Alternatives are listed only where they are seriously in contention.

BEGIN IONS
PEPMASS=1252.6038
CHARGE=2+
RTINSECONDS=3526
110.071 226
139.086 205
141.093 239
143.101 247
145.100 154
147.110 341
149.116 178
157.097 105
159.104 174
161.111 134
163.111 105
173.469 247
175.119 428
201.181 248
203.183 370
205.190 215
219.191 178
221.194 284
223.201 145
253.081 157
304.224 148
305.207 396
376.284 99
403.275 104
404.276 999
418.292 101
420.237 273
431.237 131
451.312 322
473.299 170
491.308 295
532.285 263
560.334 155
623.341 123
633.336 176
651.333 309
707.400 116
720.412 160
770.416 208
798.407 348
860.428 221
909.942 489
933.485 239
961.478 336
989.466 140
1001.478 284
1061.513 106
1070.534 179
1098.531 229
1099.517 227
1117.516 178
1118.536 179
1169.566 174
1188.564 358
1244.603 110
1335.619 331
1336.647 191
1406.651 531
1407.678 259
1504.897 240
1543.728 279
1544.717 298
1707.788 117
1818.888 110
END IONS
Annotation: y1 +R = 175.12; y4 +AAN = 431.24; y5 +T = 532.29; y8 +QAE = 860.43; y9 +E = 989.47; y11 +GA = 1117.52; y12 +A = 1188.56; y13 +F = 1335.62; y14 +A = 1406.65; y15 +H = 1543.73; b1 +[iTRAQ8plex]-V = 404.28; b2 +S = 491.31; b3 +C[Carbamidomethyl] = 651.33; b4 +F = 798.41; b5 +Y = 961.48; b6 +H = 1098.53; b7 +A = 1169.57; y11-H2O = 1099.52; b2-H2O = 473.30; b3-H2O = 633.34; a1 = 376.28; a3 = 623.34; a4 = 770.42; a6 = 1070.53; imm H = 110.07
First choice: [iTRAQ8plex]-VSC[Carbamidomethyl]FYHAFAGAEQAETAANR
Chance of being right: 0.99
Next best: none
PTMs: an iTRAQ 8-plex tag on the N-terminus and carbamidomethylation on C3
Monoisotopic mass: 2503.1857 Da
Precursor mass error: +2.9 ppm
Observed mass: 2503.193 Da
Specificity: one end was not made by the enzyme
Order not fixed by the main ion series: G10-A11, Q13-E15, A17-N19

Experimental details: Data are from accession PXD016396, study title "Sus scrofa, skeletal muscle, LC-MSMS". The sample was sourced from Sus scrofa domesticus. The protease used was trypsin. Peptides were fragmented with HCD and the spectra were recorded on Orbitrap Fusion.